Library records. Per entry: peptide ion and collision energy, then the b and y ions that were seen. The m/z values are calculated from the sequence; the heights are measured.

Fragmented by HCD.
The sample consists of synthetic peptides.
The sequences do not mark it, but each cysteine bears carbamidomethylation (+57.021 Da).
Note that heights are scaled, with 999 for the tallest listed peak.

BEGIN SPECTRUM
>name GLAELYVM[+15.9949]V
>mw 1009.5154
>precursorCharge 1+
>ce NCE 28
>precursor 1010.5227
* (242.150,132) = b3
* (265.122,999) = y2
* (364.190,634) = y3
* (371.193,388) = b4
* (484.277,576) = b5
* (527.253,473) = y4
* (640.337,174) = y5
* (647.340,790) = b6
* (746.408,483) = b7
* (893.444,214) = b8
END SPECTRUM

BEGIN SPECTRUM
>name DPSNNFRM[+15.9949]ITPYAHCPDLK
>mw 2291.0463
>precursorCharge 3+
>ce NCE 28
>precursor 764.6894
* (147.113,490) = y1
* (213.087,147) = b2
* (260.197,996) = y2
* (385.187,101) = y6^2
* (489.709,176) = b8^2
* (546.251,185) = b9^2
* (550.763,687) = y9^2
* (596.774,586) = b10^2
* (601.287,123) = y10^2
* (632.307,407) = y5
* (769.366,328) = y6
* (840.403,344) = y7
* (959.422,306) = b16^2
* (1016.936,651) = b17^2
* (1100.519,999) = y9
* (1192.542,314) = b10
END SPECTRUM

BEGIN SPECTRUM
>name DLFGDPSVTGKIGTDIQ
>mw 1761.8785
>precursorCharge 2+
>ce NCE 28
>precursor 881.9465
* (147.076,423) = y1
* (229.118,564) = b2
* (260.160,158) = y2
* (375.187,27) = y3
* (376.187,271) = b3
* (433.208,150) = b4
* (476.235,22) = y4
* (533.257,54) = y5
* (548.235,357) = b5
* (608.333,484) = y12^2
* (645.288,16) = b6
* (646.341,102) = y6
* (665.846,35) = y13^2
* (694.357,22) = y14^2
* (694.856,37) = b14^2
* (732.320,49) = b7
* (752.370,95) = b15^2
* (767.891,93) = y15^2
* (774.436,63) = y7
* (808.912,23) = b16^2
* (831.457,288) = y8
* (932.505,607) = y9
* (989.457,16) = b10
* (1031.573,137) = y10
* (1117.552,22) = b11
* (1118.605,130) = y11
* (1215.658,999) = y12
* (1230.636,90) = b12
* (1330.685,51) = y13
* (1387.706,100) = y14
* (1388.706,74) = b14
* (1503.733,26) = b15
END SPECTRUM

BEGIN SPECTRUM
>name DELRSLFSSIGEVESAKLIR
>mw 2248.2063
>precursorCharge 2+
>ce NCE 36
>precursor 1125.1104
* (175.119,443) = y1
* (245.077,170) = b2
* (288.203,60) = y2
* (358.161,53) = b3
* (401.287,67) = y3
* (514.262,132) = b4
* (600.419,33) = y5
* (601.294,46) = b5
* (687.451,209) = y6
* (714.378,47) = b6
* (816.494,43) = y7
* (861.446,41) = b7
* (915.562,148) = y8
* (946.534,53) = y17^2
* (948.479,38) = b8
* (981.513,124) = b18^2
* (1003.076,999) = y18^2
* (1035.510,71) = b9
* (1038.055,66) = b19^2
* (1044.605,37) = y9
* (1067.597,855) = y19^2
* (1101.626,204) = y10
* (1148.595,64) = b10
* (1214.710,57) = y11
* (1301.742,92) = y12
* (1334.659,99) = b12
* (1388.774,112) = y13
* (1535.843,63) = y14
END SPECTRUM

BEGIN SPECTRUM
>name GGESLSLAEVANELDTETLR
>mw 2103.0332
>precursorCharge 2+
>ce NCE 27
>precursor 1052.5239
* (175.119,216) = y1
* (244.093,110) = b3
* (331.125,100) = b4
* (389.251,155) = y3
* (444.209,104) = b5
* (619.341,406) = y5
* (644.325,133) = b7
* (715.362,158) = b8
* (734.368,282) = y6
* (844.405,186) = b9
* (847.452,283) = y7
* (943.473,163) = b10
* (976.495,199) = y8
* (1014.510,176) = b11
* (1090.537,560) = y9
* (1161.575,999) = y10
* (1260.643,639) = y11
* (1389.686,664) = y12
* (1460.723,834) = y13
* (1573.807,307) = y14
* (1660.839,351) = y15
END SPECTRUM

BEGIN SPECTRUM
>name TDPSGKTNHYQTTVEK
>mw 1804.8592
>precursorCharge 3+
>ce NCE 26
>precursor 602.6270
* (147.113,29) = y1
* (217.082,227) = b2
* (276.155,19) = y2
* (375.224,3) = y3
* (401.167,3) = b4
* (434.724,4) = y7^2
* (469.720,23) = b9^2
* (476.271,9) = y4
* (503.254,14) = y8^2
* (551.252,17) = b10^2
* (577.319,20) = y5
* (610.799,19) = y10^2
* (615.281,5) = b11^2
* (674.846,14) = y11^2
* (703.357,84) = y12^2
* (705.378,47) = y6
* (746.873,126) = y13^2
* (765.863,14) = b14^2
* (795.400,999) = y14^2
* (830.384,26) = b15^2
* (852.913,19) = y15^2
* (868.441,44) = y7
* (1220.591,5) = y10
END SPECTRUM

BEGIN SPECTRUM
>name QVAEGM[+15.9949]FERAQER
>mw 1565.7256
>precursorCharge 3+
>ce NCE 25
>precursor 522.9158
* (175.119,49) = y1
* (228.134,77) = b2
* (330.183,24) = y5^2
* (394.704,30) = y6^2
* (468.238,80) = y7^2
* (503.257,9) = y4
* (541.756,49) = y8^2
* (570.267,781) = y9^2
* (634.788,372) = y10^2
* (670.307,999) = y11^2
* (719.841,65) = y12^2
END SPECTRUM

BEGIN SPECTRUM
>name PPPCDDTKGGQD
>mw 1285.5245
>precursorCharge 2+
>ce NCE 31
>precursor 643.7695
* (134.045,1) = y1
* (195.113,64) = b2
* (262.103,16) = y2
* (319.125,7) = y3
* (376.146,14) = y4
* (452.196,7) = b4
* (484.711,5) = b9^2
* (498.190,10) = y9^2
* (504.241,17) = y5
* (513.221,5) = b10^2
* (546.717,277) = y10^2
* (567.223,22) = b5
* (577.251,25) = b11^2
* (595.243,999) = y11^2
* (605.289,70) = y6
* (682.250,43) = b6
* (720.316,26) = y7
* (783.298,13) = b7
* (835.343,26) = y8
* (911.393,34) = b8
* (968.414,7) = b9
* (995.373,32) = y9
* (1025.436,8) = b10
* (1092.426,166) = y10
* (1189.479,30) = y11
END SPECTRUM

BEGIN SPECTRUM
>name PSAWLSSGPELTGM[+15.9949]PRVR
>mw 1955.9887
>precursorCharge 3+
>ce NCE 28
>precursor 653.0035
* (175.119,61) = y1
* (185.092,174) = b2
* (256.129,271) = b3
* (442.208,221) = b4
* (473.269,37) = y8^2
* (555.293,127) = b5
* (586.316,81) = y10^2
* (614.827,381) = y11^2
* (642.325,32) = b6
* (658.343,265) = y12^2
* (701.859,999) = y13^2
* (758.401,704) = y14^2
* (786.378,894) = b8
* (851.441,411) = y15^2
* (886.959,359) = y16^2
* (930.475,381) = y17^2
END SPECTRUM

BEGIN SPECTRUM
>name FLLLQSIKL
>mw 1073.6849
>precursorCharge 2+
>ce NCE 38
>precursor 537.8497
* (132.102,29) = y1
* (260.197,721) = y2
* (261.160,999) = b2
* (373.281,124) = y3
* (374.244,150) = b3
* (460.313,280) = y4
* (487.328,17) = b4
* (588.372,238) = y5
* (701.456,378) = y6
* (814.540,441) = y7
* (927.624,81) = y8
END SPECTRUM

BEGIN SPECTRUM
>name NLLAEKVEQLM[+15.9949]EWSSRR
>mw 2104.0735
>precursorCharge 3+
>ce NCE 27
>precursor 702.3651
* (175.119,45) = y1
* (228.134,455) = b2
* (341.218,298) = b3
* (346.185,31) = y5^2
* (412.255,58) = b4
* (541.298,31) = b5
* (604.796,43) = y9^2
* (643.345,34) = b11^2
* (669.317,95) = y10^2
* (691.363,72) = y5
* (718.851,171) = y11^2
* (768.461,20) = b7
* (782.899,230) = y12^2
* (847.420,376) = y13^2
* (882.939,999) = y14^2
* (887.938,33) = b15^2
* (897.504,13) = b8
* (939.481,921) = y15^2
* (965.988,14) = b16^2
* (996.023,13) = y16^2
END SPECTRUM